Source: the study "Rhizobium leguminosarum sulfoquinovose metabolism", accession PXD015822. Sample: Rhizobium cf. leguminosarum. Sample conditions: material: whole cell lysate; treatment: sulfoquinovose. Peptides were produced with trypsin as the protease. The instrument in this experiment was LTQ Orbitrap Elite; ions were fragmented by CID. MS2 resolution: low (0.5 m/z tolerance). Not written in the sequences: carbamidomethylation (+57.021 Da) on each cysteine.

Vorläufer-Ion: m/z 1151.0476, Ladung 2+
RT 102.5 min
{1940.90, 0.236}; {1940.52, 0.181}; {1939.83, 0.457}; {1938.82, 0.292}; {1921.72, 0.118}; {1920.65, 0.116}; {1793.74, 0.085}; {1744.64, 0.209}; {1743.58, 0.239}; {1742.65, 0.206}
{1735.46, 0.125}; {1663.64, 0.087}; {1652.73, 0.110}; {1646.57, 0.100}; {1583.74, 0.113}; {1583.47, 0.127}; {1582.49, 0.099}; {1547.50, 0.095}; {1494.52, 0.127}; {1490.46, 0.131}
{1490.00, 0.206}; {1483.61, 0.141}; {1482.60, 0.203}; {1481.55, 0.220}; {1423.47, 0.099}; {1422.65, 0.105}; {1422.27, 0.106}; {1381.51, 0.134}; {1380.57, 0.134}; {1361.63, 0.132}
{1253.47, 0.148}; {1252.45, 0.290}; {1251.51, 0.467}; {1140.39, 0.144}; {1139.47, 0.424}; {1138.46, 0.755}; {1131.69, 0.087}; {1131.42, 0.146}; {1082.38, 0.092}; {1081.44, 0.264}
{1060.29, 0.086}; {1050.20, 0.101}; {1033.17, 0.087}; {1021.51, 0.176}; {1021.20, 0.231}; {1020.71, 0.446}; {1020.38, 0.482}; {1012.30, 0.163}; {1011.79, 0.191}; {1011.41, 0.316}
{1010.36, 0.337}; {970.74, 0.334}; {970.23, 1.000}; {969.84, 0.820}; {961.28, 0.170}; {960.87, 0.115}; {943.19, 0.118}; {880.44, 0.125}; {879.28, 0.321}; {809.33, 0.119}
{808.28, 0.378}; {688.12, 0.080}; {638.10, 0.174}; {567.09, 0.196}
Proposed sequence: NFTPVCTTELGAMAGLAGEFSK
Est. probability: 0.99
Other possibilities: none close
PTMs: only the fixed ones
Chemical formula: C100H157N25O33S2
Calculated monoisotopic mass: 2300.0817 Da
Precursor mass error: -0.5 ppm
Bonds covered: 13 of 21
Neutral mass: 2300.081 Da
Labelled peaks:
| m/z | ion |
|---|---|
| 567.09 | y5 |
| 638.10 | y6 |
| 808.28 | y8 |
| 809.33 | y8 isotope |
| 879.28 | y9 |
| 880.44 | y9 isotope |
| 970.23 | y19 2+ |
| 1010.36 | y10 |
| 1020.38 | y20 2+ |
| 1050.20 | b9 |
| 1081.44 | y11 |
| 1082.38 | y11 isotope |
| 1138.46 | y12 |
| 1139.47 | y12 isotope |
| 1251.51 | y13 |
| 1252.45 | y13 isotope |
| 1380.57 | y14 |
| 1381.51 | y14 isotope |
| 1422.65 | b13 |
| 1423.47 | b13 isotope |
| 1481.55 | y15 |
| 1482.60 | y15 isotope |
| 1646.57 | b16-NH3 |
| 1663.64 | b16 |
| 1742.65 | y17 |
| 1743.58 | y17 isotope |
| 1938.82 | y19 |